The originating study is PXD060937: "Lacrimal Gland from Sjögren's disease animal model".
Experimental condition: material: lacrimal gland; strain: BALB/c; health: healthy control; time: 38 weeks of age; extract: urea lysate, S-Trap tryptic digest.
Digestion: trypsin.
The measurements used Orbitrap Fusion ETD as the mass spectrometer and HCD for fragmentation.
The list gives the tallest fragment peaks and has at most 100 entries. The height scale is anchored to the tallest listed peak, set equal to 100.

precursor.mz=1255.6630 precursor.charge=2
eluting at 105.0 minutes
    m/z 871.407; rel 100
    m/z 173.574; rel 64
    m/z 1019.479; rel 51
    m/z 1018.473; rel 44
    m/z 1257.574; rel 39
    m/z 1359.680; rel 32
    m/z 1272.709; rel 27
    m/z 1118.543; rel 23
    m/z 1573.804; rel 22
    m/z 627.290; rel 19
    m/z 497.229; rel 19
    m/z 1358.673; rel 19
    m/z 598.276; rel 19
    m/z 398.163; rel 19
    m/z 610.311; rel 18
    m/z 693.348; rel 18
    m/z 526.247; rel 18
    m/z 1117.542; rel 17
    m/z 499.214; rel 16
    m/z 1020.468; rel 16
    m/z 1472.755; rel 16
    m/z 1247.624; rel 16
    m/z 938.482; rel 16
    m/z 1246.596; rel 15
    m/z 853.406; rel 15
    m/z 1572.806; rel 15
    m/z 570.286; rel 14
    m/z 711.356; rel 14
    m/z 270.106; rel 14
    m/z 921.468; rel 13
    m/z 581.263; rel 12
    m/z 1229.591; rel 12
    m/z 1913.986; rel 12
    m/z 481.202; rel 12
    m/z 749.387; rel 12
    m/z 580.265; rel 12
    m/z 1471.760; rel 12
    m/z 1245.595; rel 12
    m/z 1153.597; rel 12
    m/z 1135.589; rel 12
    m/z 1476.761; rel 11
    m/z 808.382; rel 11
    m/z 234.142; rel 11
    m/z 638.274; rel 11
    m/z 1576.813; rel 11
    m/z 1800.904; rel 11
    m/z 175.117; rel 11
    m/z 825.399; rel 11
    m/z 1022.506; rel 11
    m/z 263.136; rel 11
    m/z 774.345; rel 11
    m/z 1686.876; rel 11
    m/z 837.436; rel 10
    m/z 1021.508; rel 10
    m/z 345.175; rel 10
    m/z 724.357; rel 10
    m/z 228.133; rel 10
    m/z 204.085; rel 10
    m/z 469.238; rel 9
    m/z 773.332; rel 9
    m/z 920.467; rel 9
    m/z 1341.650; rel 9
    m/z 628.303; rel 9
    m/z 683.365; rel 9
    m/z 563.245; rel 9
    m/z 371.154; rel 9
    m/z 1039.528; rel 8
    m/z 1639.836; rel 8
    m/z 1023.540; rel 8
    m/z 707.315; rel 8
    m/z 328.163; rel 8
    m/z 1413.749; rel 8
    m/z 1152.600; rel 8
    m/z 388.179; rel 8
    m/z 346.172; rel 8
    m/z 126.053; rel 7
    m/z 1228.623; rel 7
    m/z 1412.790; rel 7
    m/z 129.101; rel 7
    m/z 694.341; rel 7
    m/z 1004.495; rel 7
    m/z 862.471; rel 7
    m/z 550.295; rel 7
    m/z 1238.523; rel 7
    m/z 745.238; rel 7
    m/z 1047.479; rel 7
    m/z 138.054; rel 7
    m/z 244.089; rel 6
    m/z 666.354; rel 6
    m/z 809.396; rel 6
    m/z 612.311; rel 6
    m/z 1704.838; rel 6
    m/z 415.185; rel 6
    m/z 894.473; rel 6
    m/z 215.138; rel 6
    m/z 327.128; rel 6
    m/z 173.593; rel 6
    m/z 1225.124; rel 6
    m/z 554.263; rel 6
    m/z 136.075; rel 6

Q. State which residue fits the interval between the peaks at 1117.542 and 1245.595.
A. The difference is 128.053, which corresponds to glutamine (Q), residue mass 128.059.

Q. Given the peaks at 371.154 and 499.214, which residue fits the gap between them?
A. The match is glutamine (Q): gap 128.060, residue mass 128.059.

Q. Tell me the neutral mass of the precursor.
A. Multiplying (m/z − 1.00728) by 2 gives a neutral mass of 2509.311 Da.

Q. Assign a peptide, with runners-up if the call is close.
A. TPGDQVLNLTILQVFPFTYESK
Reliability: 0.99

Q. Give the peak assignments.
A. y2 234.142, y4 526.247, y5 627.290, y7 871.407, y8 1018.473, y9 1117.542, y10 1245.595, y11 1358.673, y12 1471.760, y13 1572.806, b4 371.154, b5 499.214, b6 598.276, b7 711.356, b8 825.399, b9 938.482, b10 1039.528, b11 1152.600, y1-H2O 129.101, y3-H2O 345.175, y7-H2O 853.406, y11-NH3 1341.650, b5-H2O 481.202, b6-H2O 580.265, b7-H2O 693.348, b7-NH3 694.341, b8-NH3 808.382, b9-H2O 920.467, b9-NH3 921.468, b10-H2O 1021.508, b10-NH3 1022.506, b11-NH3 1135.589, a3 228.133, a7 683.365, internal PGD 270.106, internal PFT-H2O 328.163, internal PFT 346.172, internal PGDQ 398.163, internal PGDQV 497.229, internal PGDQVL 610.311, internal PFTYE 638.274, Imm-Y 136.075, y8 13C 1019.479, y9 13C 1118.543, y10 13C 1246.596, y12 13C 1472.755, y13 13C 1573.804